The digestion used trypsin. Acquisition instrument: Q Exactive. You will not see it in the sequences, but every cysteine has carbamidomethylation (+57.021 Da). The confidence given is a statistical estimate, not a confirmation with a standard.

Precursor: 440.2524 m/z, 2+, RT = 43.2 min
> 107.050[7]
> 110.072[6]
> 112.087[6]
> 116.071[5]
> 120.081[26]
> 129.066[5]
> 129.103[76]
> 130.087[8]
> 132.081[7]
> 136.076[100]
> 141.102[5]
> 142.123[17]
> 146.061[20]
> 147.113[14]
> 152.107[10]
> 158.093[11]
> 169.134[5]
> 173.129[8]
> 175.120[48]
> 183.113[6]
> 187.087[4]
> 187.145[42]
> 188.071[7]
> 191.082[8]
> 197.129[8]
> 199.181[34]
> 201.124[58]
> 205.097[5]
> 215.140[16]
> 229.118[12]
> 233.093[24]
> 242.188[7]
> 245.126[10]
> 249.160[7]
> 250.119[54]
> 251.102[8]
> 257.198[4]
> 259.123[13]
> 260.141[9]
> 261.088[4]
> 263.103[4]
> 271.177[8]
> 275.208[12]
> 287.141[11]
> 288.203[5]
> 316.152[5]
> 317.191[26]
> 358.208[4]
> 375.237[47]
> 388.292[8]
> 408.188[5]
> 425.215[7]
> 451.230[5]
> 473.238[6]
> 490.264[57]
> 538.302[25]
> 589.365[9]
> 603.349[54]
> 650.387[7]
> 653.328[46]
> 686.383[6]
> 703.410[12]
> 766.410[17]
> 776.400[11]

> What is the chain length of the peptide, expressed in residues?
Peptide length = 7 residues.

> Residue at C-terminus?
Arginine, symbol R.

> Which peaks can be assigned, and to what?
| m/z | ion |
|---|---|
| 175.120 | y1 |
| 425.215 | y3 |
| 538.302 | y4 |
| 653.328 | y5 |
| 766.410 | y6 |
| 158.093 | y1-NH3 |
| 245.126 | y2-NH3 |
| 408.188 | y3-NH3 |
| 199.181 | a2 |
| 112.087 | R-NH3 immonium |
| 136.076 | Y immonium |

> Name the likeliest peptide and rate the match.
LIDLYSR
Chance of being right: 99%

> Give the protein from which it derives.
Transcription-repair-coupling factor (mfd, A0A0B7H1N6, Treponema phagedenis), residues 586 to 592; number of other genes with the same peptide: 3.

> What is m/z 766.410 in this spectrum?
The identity of the m/z 766.410 peak is y6: the last 6 residues (IDLYSR), charge 1+.